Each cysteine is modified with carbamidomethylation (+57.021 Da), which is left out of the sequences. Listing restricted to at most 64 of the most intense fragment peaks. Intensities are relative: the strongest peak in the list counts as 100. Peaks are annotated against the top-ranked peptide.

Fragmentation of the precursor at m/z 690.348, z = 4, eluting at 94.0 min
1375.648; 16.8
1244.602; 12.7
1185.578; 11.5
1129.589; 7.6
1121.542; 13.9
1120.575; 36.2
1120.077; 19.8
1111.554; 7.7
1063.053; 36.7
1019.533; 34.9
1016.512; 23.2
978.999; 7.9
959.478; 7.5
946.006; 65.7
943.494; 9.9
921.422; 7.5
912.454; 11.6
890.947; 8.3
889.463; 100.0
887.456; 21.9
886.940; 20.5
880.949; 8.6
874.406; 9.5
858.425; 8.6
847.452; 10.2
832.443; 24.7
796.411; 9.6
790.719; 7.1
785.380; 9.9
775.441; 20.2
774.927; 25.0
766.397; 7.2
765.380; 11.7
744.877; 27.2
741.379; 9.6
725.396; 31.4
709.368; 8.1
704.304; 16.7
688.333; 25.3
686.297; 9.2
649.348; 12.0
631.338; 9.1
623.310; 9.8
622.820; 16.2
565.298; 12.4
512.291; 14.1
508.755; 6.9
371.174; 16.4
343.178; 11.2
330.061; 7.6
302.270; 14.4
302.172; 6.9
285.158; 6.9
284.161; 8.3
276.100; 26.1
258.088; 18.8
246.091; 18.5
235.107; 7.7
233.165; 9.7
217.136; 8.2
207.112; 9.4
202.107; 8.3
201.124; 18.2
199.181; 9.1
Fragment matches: 889.463 y16^2+, 946.006 y17^2+, 1063.053 y19^2+, 1120.575 y20^2+ isotope, 1019.533 y18^2+, 725.396 y13^2+, 276.100 b3, 774.927 y14^2+, 832.443 y15^2+, 1120.077 y20^2+, 258.088 b3-H2O, 246.091 int. MN, 201.124 int. SI, 371.174 b4-H2O, 1185.578 b22^2+, 847.452 y8, 207.112 int. SF-CO, 880.949 y16-NH3^2+, 1111.554 y20-NH3^2+, 235.107 int. SF, 790.719 b22^3+
ID: GMSIMNSFINDVFERVAGESGKLTR
Certainty: 90%
PTMs: none
Cleavages seen: 11 of 24
Taxon: Ectocarpus siliculosus
Observed mass: 2757.363 Da
Residues whose order the peaks leave open: G1-S3, I4-M5, F13-A17, G18-K22, L23-R25
Apparently also in the isolation window: VSSTEEAVALGNLLMDLGYFHHVTR (4+, m/z 690.60): 512.291 y4, 649.348 y5, 959.478 y7, 1016.512 y8, 1129.589 y9

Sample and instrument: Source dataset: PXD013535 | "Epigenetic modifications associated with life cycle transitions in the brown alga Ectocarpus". The biological source of the sample is Ectocarpus siliculosus. Sample details: strain: Ec32; material: histones from isolated nuclei; extract: acid-extracted histones, SDS-PAGE gel band, protease digest. The protease here was trypsin. Peptides were fragmented with HCD and the spectra were recorded on Q Exactive HF-X.